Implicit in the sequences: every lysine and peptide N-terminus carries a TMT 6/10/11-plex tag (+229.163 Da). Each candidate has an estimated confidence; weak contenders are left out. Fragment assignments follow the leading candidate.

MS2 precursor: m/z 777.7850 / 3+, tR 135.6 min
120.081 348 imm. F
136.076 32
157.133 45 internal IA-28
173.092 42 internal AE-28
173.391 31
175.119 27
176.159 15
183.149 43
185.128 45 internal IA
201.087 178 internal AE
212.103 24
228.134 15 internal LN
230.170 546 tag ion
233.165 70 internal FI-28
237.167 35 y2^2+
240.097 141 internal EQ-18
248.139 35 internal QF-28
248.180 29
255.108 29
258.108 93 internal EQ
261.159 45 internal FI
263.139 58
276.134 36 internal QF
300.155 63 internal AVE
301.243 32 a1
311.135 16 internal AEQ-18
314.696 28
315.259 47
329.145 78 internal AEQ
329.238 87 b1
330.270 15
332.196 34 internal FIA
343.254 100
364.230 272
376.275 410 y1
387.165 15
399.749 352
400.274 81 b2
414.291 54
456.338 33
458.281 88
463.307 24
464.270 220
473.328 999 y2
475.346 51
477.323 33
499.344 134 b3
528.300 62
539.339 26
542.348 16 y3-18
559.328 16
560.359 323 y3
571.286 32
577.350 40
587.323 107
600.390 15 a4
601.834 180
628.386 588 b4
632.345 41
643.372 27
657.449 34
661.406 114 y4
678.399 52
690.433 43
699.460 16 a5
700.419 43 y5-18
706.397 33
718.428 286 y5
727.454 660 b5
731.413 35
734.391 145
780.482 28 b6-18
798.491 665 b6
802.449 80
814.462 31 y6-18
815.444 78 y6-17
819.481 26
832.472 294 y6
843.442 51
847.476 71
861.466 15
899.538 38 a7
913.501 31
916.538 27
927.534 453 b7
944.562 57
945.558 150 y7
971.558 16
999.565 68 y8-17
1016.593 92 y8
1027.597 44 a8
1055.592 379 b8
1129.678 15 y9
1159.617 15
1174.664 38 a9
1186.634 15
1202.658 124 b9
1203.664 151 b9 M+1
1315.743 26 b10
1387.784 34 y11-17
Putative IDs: {"VAVEVAEQFIALNGTSPK": "99%"}
Modifications: only the fixed ones; Chemical formula: C100[13C]8H177N23[15N]2O31; Mass error: +3.4 ppm; Bond coverage: 17 of 17; Protein match: GH03305p (Phgdh, Q9VKI8); Protein positions: 298-315; Neutral mass: 2330.333 Da; Residues whose order the peaks leave open: none

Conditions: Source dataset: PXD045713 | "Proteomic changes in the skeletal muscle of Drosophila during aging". The sample under study is from Drosophila melanogaster. Recorded for this sample: run type: fraction series; strain: w1118; material: thorax (skeletal muscle), male; mixed conditions: age 1 week and 8 weeks; fraction: 6. Peptides were generated by digestion with trypsin. MS/MS on Orbitrap Fusion, fragmentation by HCD.